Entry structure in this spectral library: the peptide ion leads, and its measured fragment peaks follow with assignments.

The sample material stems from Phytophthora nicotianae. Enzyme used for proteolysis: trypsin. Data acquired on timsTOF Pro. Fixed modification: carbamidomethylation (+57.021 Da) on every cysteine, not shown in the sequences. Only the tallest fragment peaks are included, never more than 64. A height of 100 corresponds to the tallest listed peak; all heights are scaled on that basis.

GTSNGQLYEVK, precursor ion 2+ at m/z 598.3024
1195.611;40
1177.592;57
1161.572;17
1159.582;45
1142.554;25
1133.571;8
1121.547;14 (y10-17)
1048.533;5
1037.528;96 (y9)
1032.510;4
1020.502;33 (y9-17)
953.395;5
950.498;71 (y8)
933.455;11
916.434;17
914.453;6
891.422;6
846.426;9
836.451;100 (y7)
821.413;5
819.433;7 (y7-17)
804.377;8
799.312;4
793.378;7
787.361;11
779.431;45 (y6)
776.347;5
774.358;6
771.367;4
769.323;5
765.319;8
764.410;4
762.402;17 (y6-17)
758.315;4
757.382;4
692.356;6
675.305;5
663.319;5
661.373;6
658.314;5 (b7)
653.374;5
651.372;54 (y5)
641.296;5 (b7-17)
640.307;21 (b7-18)
624.280;7
621.306;4
570.296;11
561.779;4
558.294;6
545.283;7
538.419;5
538.288;56 (y4)
530.242;8
528.208;6 (b6-17)
509.230;5
501.757;4
500.248;4
491.366;5
466.186;4
458.244;5
417.177;11 (b5)
375.226;15 (y3)
370.135;5
342.146;6 (b4-18)
Match probability: 0.99